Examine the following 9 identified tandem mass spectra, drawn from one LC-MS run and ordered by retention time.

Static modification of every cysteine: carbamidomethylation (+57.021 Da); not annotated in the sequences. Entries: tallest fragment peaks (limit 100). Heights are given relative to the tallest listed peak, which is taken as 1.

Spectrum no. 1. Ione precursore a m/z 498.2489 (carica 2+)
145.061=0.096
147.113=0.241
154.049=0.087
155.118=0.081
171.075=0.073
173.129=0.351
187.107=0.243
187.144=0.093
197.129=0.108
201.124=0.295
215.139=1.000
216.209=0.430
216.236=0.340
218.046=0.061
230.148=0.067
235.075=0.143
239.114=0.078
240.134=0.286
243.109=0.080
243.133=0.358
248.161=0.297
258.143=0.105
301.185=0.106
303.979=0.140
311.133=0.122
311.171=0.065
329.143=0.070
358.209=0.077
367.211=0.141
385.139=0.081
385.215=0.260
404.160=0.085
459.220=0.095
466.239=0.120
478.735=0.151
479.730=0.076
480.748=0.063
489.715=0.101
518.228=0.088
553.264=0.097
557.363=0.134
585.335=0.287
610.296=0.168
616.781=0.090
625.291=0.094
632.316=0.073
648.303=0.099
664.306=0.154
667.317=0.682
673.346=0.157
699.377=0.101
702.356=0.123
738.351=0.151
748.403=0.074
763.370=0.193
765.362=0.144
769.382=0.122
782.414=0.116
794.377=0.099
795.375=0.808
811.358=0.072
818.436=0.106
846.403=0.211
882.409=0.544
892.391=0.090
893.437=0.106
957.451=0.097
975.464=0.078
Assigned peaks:
466.239,y4
610.296,y6
667.317,y7
738.351,y8
795.375,y9
882.409,y10
201.124,b2
258.143,b3
240.134,b3-18
311.171,b4-18
173.129,a2
230.148,a3
243.109,internal GAGG
Ranked matches:
  LSGAGGSGSFR	almost certain, 99%
Modified residues: none
Cleavages seen: 6 of 10

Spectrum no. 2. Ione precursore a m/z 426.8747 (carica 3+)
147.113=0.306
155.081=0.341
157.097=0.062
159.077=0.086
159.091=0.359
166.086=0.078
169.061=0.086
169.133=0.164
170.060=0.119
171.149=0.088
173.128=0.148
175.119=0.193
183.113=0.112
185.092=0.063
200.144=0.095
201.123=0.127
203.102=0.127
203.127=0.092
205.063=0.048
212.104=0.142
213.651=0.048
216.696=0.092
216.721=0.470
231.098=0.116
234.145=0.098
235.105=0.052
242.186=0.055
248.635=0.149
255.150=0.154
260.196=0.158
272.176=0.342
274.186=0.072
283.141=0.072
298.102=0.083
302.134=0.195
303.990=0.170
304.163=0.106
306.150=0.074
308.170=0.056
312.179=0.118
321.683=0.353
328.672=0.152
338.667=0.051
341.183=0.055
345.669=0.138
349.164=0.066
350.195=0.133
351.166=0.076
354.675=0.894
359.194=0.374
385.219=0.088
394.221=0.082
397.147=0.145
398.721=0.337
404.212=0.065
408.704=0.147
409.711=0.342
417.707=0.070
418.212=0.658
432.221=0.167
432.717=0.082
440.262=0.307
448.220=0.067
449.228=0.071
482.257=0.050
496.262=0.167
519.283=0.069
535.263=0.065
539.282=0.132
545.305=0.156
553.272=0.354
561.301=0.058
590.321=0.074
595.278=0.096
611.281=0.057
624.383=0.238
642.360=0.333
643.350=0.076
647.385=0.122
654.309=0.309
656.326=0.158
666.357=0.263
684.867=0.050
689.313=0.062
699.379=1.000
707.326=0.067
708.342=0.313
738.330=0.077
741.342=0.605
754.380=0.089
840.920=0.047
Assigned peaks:
175.119,y1
272.176,y2
496.262,y4
248.635,y4^2+
611.281,y5
306.150,y5^2+
708.342,y6
354.675,y6^2+
404.212,y7^2+
432.717,y8^2+
482.257,y9^2+
255.150,y2-17
345.669,y6-18^2+
169.061,b2-18
298.102,b3-18
553.272,b6-18
159.077,a2
Ranked matches:
  EGEVGVPDHSPR	almost certain, 99%
Modified residues: none
Cleavages seen: 8 of 11

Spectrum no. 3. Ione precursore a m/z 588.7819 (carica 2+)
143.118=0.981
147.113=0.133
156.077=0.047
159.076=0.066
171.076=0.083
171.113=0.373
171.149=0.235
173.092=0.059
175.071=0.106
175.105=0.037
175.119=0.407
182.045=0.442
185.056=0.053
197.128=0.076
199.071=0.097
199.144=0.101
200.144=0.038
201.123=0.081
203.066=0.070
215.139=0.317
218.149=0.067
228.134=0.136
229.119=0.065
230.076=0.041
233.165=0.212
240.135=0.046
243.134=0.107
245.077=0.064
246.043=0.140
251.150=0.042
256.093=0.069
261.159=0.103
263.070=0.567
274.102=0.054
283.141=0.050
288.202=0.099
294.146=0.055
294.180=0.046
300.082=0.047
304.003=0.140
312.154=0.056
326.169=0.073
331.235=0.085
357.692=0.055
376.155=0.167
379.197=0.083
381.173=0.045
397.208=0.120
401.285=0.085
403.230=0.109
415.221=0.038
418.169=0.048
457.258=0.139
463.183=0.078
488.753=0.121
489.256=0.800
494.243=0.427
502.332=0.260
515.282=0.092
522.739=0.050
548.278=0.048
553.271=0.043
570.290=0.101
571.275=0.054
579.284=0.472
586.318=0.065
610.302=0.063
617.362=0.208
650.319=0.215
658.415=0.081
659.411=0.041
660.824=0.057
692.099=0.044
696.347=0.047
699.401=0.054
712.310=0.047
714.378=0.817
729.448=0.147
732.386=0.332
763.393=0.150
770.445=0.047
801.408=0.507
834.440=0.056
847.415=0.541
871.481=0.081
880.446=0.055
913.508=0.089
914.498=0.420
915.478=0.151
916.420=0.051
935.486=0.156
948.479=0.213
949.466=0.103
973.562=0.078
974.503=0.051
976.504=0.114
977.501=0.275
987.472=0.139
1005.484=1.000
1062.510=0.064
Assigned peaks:
175.119,y1
403.230,y3
714.378,y6
357.692,y6^2+
801.408,y7
914.498,y8
263.070,b2
376.155,b3
463.183,b4
199.071,b2-64
312.154,b3-64
Ranked matches:
  DM[Oxidation]LSPVDIDR	almost certain, 99%
Modified residues: oxidation on M2
Cleavages seen: 5 of 9
Further peaks fit a co-eluting peptide: EITALAPSTM[Oxidation]K (2+, m/z 589.31): y1 147.113, b2 243.134, y2 294.146, b4 415.221, y5 579.284, y6 650.319, y8 834.440, y9 935.486

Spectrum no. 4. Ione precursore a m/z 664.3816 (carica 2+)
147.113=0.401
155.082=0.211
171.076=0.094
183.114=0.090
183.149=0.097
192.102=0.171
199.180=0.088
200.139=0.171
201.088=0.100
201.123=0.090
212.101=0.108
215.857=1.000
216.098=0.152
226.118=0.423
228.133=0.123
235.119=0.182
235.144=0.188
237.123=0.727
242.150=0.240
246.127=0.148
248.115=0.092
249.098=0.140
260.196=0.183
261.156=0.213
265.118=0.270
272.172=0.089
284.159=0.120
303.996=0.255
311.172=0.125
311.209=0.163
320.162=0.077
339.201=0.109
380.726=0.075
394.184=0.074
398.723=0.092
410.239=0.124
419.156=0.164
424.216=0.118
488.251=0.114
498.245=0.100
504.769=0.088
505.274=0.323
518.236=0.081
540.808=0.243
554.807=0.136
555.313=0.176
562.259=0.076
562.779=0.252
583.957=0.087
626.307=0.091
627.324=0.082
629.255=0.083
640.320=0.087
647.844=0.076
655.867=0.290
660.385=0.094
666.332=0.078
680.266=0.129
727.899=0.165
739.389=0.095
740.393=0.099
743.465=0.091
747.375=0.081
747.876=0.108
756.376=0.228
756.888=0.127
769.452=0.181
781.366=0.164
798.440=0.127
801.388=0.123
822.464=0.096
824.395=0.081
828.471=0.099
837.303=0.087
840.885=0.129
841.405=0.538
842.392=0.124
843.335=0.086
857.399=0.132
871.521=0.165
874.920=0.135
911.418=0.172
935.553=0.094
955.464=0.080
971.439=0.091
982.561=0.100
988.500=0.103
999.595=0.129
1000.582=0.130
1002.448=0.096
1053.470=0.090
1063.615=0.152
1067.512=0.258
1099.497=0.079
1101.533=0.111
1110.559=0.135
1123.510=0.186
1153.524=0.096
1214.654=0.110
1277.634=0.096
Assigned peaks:
147.113,y1
260.196,y2
743.465,y6
871.521,y7
999.595,y8
201.123,b2
842.392,b7
982.561,y8-17
555.313,y9-18^2+
183.114,b2-18
311.172,b3-18
824.395,b7-18
655.867,parent-17^2+
Ranked matches:
  ISQQQEQLLLK	highly likely, 90%
Modified residues: none
Cleavages seen: 7 of 10

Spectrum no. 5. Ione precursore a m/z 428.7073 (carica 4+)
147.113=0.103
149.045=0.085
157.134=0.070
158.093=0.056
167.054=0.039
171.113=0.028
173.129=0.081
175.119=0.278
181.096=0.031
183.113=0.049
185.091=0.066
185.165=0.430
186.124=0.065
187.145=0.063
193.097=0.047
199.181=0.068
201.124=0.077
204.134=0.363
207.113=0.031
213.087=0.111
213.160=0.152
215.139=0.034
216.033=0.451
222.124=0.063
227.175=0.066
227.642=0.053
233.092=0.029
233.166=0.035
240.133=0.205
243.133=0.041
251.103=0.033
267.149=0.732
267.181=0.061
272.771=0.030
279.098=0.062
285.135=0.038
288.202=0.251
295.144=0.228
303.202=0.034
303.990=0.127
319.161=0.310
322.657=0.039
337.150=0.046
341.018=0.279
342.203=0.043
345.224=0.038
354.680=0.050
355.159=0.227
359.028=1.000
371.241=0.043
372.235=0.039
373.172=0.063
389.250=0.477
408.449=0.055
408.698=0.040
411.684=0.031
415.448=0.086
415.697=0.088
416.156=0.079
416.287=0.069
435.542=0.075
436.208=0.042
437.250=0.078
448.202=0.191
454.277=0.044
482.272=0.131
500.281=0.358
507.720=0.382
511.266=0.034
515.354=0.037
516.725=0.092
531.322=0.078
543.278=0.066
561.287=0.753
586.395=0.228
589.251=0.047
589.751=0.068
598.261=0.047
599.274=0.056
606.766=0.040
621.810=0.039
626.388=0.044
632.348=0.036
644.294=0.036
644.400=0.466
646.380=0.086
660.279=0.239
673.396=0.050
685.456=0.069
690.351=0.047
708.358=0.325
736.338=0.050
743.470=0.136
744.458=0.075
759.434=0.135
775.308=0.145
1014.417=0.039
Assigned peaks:
175.119,y1
288.202,y2
389.250,y3
621.810,y9^2+
373.172,b3
516.725,b8^2+
598.261,b9^2+
158.093,y1-17
371.241,y3-18
186.124,y3-18^2+
500.281,y4-17
240.133,b2-18
355.159,b3-18
599.274,b5-18
736.338,b6-18
507.720,b8-18^2+
589.251,b9-18^2+
589.751,b9-17^2+
416.156,internal HYD
448.202,internal FHY
660.279,internal PFHYD
Ranked matches:
  EKDPFHYDYQTLR	almost certain, 99%
Modified residues: none
Cleavages seen: 7 of 12
Further peaks fit a co-eluting peptide: IVEVLVGK (2+, m/z 428.78): y1 147.113, y2 204.134, b2 213.160, y3 303.202, b3 342.203, y4 416.287, y5 515.354, y6 644.400, y7 743.470

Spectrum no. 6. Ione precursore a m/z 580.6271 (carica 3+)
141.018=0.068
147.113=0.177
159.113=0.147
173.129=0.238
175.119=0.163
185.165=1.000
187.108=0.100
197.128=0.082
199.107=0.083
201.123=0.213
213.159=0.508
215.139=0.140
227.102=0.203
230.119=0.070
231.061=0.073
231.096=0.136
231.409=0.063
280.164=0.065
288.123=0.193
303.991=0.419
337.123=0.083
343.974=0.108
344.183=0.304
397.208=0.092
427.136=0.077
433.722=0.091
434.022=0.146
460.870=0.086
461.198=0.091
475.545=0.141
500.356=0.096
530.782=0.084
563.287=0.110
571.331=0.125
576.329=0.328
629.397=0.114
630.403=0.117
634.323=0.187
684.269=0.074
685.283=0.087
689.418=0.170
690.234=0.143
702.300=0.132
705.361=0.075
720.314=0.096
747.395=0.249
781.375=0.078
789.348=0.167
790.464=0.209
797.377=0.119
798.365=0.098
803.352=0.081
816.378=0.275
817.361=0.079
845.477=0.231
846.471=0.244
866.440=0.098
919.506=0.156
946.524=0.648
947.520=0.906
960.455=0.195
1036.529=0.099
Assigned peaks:
147.113,y1
576.329,y5
689.418,y6
790.464,y7
919.506,y8
427.136,b3
720.314,b6
797.377,b14^2+
702.300,b6-18
803.352,b7-18
Ranked matches:
  ECHPPVTETLTNTLK	highly likely, 90%
Modified residues: only the fixed ones
Cleavages seen: 7 of 14

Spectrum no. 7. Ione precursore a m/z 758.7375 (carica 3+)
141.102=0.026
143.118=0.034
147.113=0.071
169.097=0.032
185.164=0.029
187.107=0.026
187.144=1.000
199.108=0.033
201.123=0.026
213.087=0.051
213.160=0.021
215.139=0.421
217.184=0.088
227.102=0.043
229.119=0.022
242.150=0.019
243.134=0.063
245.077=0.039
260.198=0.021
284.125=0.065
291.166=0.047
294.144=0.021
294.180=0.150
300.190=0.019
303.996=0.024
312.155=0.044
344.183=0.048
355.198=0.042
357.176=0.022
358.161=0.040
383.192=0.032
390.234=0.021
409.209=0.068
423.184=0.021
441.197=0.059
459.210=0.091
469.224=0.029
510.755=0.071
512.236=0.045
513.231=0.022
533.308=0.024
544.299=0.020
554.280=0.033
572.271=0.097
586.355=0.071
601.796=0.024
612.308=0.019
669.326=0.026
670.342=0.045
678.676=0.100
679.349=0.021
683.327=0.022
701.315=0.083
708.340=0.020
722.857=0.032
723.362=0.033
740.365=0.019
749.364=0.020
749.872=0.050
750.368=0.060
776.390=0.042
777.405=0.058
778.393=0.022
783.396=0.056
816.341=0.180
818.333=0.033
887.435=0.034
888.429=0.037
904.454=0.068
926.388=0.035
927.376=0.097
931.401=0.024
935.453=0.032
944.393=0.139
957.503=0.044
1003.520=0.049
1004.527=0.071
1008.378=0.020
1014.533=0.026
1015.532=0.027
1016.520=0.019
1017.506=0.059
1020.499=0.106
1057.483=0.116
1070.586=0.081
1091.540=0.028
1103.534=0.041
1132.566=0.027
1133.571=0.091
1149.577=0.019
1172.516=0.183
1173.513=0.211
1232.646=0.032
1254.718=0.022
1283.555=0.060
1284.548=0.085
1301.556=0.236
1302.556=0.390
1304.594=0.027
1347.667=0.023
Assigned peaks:
147.113,y1
260.198,y2
1020.499,y9
510.755,y9^2+
1091.540,y10
957.503,b9
1070.586,b10
1254.718,b12
679.349,y13-17^2+
Ranked matches:
  IISREVSDGIIAPGYENEALK	highly likely, 90%
Modified residues: none
Cleavages seen: 6 of 20
Further peaks fit a co-eluting peptide: TLEDLQDEYDFK (2+, m/z 758.35): b2 215.139, y2 294.180, b3 344.183, y3 409.209, b4 459.210, y4 572.271, y5 701.315, y6 816.341, y8 1057.483, y9 1172.516, y10 1301.556

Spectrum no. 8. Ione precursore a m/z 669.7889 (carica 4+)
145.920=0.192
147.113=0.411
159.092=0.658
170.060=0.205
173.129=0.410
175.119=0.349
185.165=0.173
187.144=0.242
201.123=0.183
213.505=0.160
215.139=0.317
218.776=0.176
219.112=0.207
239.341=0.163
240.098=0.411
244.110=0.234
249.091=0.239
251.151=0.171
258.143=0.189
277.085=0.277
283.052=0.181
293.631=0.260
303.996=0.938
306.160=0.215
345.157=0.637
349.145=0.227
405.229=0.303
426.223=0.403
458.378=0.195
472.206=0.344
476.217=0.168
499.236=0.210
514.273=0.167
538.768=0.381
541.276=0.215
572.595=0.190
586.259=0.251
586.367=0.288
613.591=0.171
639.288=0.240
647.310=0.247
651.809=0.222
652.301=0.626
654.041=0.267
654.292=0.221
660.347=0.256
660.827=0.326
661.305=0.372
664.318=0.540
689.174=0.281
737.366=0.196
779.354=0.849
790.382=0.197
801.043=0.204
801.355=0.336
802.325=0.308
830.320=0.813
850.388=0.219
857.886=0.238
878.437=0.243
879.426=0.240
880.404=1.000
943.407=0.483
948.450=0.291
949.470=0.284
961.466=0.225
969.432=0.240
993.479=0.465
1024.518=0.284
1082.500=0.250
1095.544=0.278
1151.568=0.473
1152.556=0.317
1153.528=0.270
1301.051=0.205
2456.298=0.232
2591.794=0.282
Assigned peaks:
175.119,y1
426.223,y4
586.259,y5
293.631,y5^2+
830.320,y7
943.407,y8
472.206,y8^2+
857.886,y14^2+
277.085,b2
349.145,y6-18^2+
802.325,b13-17^2+
249.091,a2
Ranked matches:
  M[Oxidation]EDEEQLAHQYETIIDECGHGR	highly likely, 90%
Modified residues: oxidation on M1
Cleavages seen: 7 of 21

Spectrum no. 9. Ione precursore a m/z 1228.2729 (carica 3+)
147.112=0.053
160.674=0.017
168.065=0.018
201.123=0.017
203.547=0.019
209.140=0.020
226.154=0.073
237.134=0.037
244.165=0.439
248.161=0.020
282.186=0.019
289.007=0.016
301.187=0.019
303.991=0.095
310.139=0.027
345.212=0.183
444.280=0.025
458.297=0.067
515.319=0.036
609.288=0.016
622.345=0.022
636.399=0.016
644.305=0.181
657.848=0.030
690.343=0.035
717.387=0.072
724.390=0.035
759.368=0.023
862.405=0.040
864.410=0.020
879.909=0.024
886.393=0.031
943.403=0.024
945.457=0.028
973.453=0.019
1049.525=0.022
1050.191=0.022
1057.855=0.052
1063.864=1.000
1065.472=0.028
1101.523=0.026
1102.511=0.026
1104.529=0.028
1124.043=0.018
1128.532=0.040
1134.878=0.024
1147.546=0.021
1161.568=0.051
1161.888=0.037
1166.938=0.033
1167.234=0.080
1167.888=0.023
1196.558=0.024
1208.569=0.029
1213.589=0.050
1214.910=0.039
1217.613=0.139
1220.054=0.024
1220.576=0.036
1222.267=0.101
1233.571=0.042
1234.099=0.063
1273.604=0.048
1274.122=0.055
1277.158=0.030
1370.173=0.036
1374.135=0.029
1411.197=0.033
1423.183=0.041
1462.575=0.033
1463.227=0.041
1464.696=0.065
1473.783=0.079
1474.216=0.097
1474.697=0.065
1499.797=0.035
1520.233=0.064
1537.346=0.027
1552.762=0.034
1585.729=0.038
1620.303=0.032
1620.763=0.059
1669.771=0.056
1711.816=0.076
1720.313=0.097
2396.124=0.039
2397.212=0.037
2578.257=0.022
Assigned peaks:
147.112,y1
244.165,y2
345.212,y3
444.280,y4
515.319,y5
945.457,y9
644.305,y12^2+
879.909,y16^2+
1128.532,y22^2+
1411.197,y27^2+
862.405,b8
1104.529,b10
1217.613,b11
1520.233,b29^2+
1669.771,b32^2+
1720.313,b33^2+
226.154,y2-18
1711.816,b33-17^2+
1222.267,parent-18^3+
310.139,internal PPD
Ranked matches:
  [Acetyl]-AAPPDPRDELLPLAGPGSQWLGDRGEGEDEAVTPK	highly likely, 90%
Modified residues: acetylation on the N-terminus
Cleavages seen: 13 of 34

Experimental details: The origin of the sample is Bos taurus. Conditions of this sample: material: hypothalamic arcuate nucleus. Peptides were generated by digestion with trypsin. The fragmentation method was HCD, and the measurements were made on Q Exactive HF.